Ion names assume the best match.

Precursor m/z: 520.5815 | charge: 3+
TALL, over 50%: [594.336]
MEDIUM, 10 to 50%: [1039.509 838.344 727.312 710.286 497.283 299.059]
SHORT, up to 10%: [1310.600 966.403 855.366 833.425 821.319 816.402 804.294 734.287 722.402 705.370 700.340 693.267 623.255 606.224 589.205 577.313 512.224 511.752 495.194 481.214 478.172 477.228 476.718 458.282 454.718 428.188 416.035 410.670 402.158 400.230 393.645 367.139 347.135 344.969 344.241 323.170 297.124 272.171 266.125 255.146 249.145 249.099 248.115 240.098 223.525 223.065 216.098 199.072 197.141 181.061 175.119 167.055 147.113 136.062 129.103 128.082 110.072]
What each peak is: [(594.336, "y5"), (497.283, "y4"), (838.344, "b7"), (710.286, "b6"), (216.098, "b2"), (821.319, "b7-NH3"), (272.171, "y2"), (577.313, "y5-NH3"), (966.403, "b8"), (175.119, "y1"), (705.370, "y6-NH3"), (249.145, "y4++"), (495.194, "internal QHND"), (255.146, "y2-NH3"), (110.072, "Imm-H"), (323.170, "internal QPP"), (199.072, "b2-NH3"), (400.230, "y3"), (367.139, "internal HND"), (833.425, "y7-NH3"), (481.214, "b4"), (410.670, "b7-H2O++"), (347.135, "b6-NH3++"), (266.125, "internal QH")]
Assignment: SQQHNDQQPPQPR
Probability correct: 99%
Lower-ranked matches: none close
Calculated monoisotopic mass: 1558.7237 Da
Error: -0.6 ppm
Intensity explained: 65%
Bonds covered: 9 of 12
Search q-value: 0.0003
From protein: tRNA (guanine(37)-N(1))-methyltransferase (TRM5, P38793)
Location: 371-383
Taxon: Saccharomyces cerevisiae
Precursor neutral mass: 1558.723 Da

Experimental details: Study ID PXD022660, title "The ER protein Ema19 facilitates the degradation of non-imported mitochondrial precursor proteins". Species in the dataset: Chlamydomonas reinhardtii and Saccharomyces cerevisiae. Conditions of this sample: material: cell lysate; medium: full medium with 2% glucose; extract: GFP-Trap co-immunoprecipitation, on-bead tryptic digest. The proteins underwent trypsin digestion. The instrument in this experiment was Q Exactive HF. Note that fragments of known charge are reported as if singly charged.